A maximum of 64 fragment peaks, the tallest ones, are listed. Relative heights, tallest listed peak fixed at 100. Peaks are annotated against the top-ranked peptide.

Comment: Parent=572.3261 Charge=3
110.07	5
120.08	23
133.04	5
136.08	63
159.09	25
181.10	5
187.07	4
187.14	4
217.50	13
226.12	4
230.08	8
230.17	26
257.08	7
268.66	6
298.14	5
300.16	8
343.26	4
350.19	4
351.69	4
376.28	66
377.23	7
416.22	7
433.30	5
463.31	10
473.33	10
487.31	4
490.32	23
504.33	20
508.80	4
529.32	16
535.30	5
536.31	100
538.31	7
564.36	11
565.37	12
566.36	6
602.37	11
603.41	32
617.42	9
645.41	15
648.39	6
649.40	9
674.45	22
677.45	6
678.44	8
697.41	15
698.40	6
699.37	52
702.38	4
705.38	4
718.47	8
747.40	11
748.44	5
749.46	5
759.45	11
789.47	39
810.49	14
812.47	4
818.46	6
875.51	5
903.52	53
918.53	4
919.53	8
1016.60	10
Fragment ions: y1 (376.28) | y2 (536.31) | y2(2+) (268.66) | y3 (699.37) | y3(2+) (350.19) | b2 (490.32) | b3 (603.41) | b4 (674.45) | b5 (789.47) | b6 (903.52) | b7 (1016.60) | a6 (875.51) | internal AD (187.07) | internal DN (230.08) | internal LAD (300.16) | imm. F (120.08) | imm. C(cam) (133.04) | imm. Y (136.08) | intact tag (230.17)
Candidate: [+229.1629]-FLLADNLYC[+57.0215]K[+229.1629]
Estimated confidence: 0.99
Chemical formula: C74[13C]8H129N15[15N]2O20S; Intensity explained: 60%; Backbone bonds with an ion: 8 of 9; Source protein: Prefoldin subunit 3 (Vbp1, A6KU95); Location: 102-111; Protein's organism: Rattus norvegicus

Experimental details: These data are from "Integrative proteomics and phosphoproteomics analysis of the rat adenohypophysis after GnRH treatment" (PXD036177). Species sampled: Rattus norvegicus. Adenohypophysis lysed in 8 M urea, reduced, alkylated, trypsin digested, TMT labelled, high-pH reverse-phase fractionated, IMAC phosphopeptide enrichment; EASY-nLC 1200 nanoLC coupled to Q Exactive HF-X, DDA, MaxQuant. Sample conditions: material: adenohypophysis; multiplexed conditions: negative control and GnRH (gonadorelin) treated. Digestion: trypsin. Acquired with HCD fragmentation.